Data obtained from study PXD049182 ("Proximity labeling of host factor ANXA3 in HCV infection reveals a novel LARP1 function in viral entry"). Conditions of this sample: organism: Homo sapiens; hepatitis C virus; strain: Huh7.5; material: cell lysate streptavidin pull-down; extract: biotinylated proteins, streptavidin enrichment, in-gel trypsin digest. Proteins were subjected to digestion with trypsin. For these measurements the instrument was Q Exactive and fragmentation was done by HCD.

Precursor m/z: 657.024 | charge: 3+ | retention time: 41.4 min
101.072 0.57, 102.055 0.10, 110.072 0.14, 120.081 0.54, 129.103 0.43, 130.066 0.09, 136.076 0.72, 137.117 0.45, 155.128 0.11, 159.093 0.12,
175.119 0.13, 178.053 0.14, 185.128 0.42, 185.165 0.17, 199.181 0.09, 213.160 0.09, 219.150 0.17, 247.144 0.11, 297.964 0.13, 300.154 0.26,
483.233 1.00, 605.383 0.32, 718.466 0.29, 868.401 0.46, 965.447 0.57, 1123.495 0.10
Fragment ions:
m/z 483.23: y8++
m/z 101.07: imm(Q)
m/z 965.45: y8
m/z 868.40: y7
m/z 185.13: y1
m/z 605.38: b6
m/z 718.47: b7
m/z 300.15: y2
First choice: K(+8.01)VQVAALQASPPLDQDDR(+10.01)
Conf.: 90%
Alternative assignments: none
Elemental formula: C71[13C]12H139N19[15N]6O29
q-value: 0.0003